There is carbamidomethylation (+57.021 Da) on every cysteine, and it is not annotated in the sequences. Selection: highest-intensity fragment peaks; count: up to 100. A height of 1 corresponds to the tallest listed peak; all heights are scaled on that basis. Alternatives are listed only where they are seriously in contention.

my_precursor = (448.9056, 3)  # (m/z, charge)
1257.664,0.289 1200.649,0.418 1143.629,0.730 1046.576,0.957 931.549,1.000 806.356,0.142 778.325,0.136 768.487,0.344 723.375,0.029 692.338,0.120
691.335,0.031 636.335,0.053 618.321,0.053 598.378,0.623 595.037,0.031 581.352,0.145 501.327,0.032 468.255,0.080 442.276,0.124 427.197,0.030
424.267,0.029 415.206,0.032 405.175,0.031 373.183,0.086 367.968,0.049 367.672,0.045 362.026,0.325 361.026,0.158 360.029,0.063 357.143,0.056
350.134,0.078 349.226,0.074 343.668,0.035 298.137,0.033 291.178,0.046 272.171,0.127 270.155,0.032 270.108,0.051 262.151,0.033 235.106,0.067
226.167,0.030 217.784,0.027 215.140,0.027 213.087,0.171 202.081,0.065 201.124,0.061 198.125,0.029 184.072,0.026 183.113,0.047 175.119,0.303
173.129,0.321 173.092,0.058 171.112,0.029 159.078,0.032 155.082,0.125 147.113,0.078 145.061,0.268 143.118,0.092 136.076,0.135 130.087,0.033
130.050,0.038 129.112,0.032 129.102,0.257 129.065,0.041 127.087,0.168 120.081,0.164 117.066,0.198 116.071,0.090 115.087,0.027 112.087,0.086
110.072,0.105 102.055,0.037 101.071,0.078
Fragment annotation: y1 175.119; y4 501.327; y5 598.378; y6^2 349.226; y7 768.487; y8 931.549; y9 1046.576; y10 1143.629; y11 1200.649; y12 1257.664; b2 145.061; b3 202.081; y5-17 581.352; y5-17^2 291.178; b3-18 184.072; a2 117.066; internal GP-28 127.087; internal AV-28 143.118; internal GP 155.082; internal AV 171.112; internal PD 213.087; internal YA 235.106; internal GPD 270.108; internal DYA 350.134; internal PLGR 424.267; imm R-17 112.087; imm R 129.112; imm Y 136.076
Peptide matches: {"SGGPDYAVPLGRR": "99%"}
Elemental formula: C58H93N19O18
Calculated mass: 1343.6946 Da
Mass error: +0.3 ppm
Backbone bonds with an ion: 10 of 12
Order not fixed by the main ion series: L10-R12

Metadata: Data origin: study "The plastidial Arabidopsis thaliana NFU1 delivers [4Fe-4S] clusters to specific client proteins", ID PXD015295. Organism(s): Arabidopsis thaliana. Sample details: material: seedlings; time: 14 days; extract: anti-GFP co-immunoprecipitate. Cleaved with trypsin. Source instrument: Q Exactive. Note that fragments of known charge are reported as if singly charged.